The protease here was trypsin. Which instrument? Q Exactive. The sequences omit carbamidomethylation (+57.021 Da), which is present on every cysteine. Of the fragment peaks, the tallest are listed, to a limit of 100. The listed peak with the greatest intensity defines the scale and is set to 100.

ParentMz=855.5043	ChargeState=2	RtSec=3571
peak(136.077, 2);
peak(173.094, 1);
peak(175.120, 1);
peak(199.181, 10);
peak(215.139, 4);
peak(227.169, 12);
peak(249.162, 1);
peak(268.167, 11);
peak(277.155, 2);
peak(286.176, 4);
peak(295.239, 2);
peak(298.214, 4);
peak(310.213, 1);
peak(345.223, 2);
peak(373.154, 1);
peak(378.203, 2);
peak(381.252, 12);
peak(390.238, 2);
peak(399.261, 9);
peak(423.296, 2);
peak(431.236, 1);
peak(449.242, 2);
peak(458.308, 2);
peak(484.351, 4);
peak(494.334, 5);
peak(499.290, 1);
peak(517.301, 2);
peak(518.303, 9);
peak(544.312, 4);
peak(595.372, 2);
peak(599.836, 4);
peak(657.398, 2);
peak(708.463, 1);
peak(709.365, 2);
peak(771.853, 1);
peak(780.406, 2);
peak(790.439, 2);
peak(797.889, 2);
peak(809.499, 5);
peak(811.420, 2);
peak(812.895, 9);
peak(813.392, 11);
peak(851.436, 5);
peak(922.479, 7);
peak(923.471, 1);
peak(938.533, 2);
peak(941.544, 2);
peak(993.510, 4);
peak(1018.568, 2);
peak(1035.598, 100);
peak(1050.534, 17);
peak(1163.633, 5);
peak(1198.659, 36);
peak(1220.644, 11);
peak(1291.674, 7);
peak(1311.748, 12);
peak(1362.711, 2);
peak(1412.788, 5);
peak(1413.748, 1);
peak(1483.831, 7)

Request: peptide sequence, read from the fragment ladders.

The precursor is at m/z 855.5043, its charge is 2+, and its neutral mass is 1708.994 Da.

We read the y series from the C-terminus, starting from water plus a proton (19.018):
y1 175.120: +156.102 = R
y3 345.223: +170.103 = a gap, perhaps A + V, or G + L/I
y4 458.308: +113.085 = L/I
y5 595.372: +137.064 = H
y6 708.463: +113.091 = L/I
y7 809.499: +101.036 = T
y8 938.533: +129.034 = E
y9 1035.598: +97.065 = P
y10 1198.659: +163.061 = Y
y11 1311.748: +113.089 = L/I
y12 1412.788: +101.040 = T
y13 1483.831: +71.043 = A
From the final y ion to the whole peptide (MH+): 226.17 = perhaps L/I + L/I

b series, N-terminal residue first, counted from a proton (1.007):
b ion 298.214: +297.207 = a gap, not read here
b ion 399.261: +101.047 = T

These singly charged ions give only part of the sequence: [226.17]ATLYPETLHL[170.103]R. I and L are not distinguished.

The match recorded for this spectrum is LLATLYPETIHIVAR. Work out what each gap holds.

- LL: calculated 226.168, observed 226.17
- VA: calculated 170.106, observed 170.103
Calculated mass 1708.988 Da; observed 1708.994 Da.

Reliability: almost certain
Interpreted peaks:
| m/z | ion |
|---|---|
| 175.120 | y1 |
| 345.223 | y3 |
| 458.308 | y4 |
| 595.372 | y5 |
| 708.463 | y6 |
| 809.499 | y7 |
| 938.533 | y8 |
| 1035.598 | y9 |
| 518.303 | y9(2+) |
| 1198.659 | y10 |
| 599.836 | y10(2+) |
| 1311.748 | y11 |
| 1412.788 | y12 |
| 1483.831 | y13 |
| 298.214 | b3 |
| 399.261 | b4 |
| 1018.568 | y9-NH3 |
| 790.439 | y14-NH3(2+) |
| 381.252 | b4-H2O |
| 494.334 | b5-H2O |
| 657.398 | b6-H2O |
| 199.181 | a2 |
| 173.094 | AT internal |
| 215.139 | TL internal |
| 249.162 | LY-CO internal |
| 268.167 | LAT-H2O internal |
| 277.155 | LY internal |
| 286.176 | LAT internal |
| 378.203 | TLY internal |
| 449.242 | ATLY internal |
| 136.077 | Y immonium |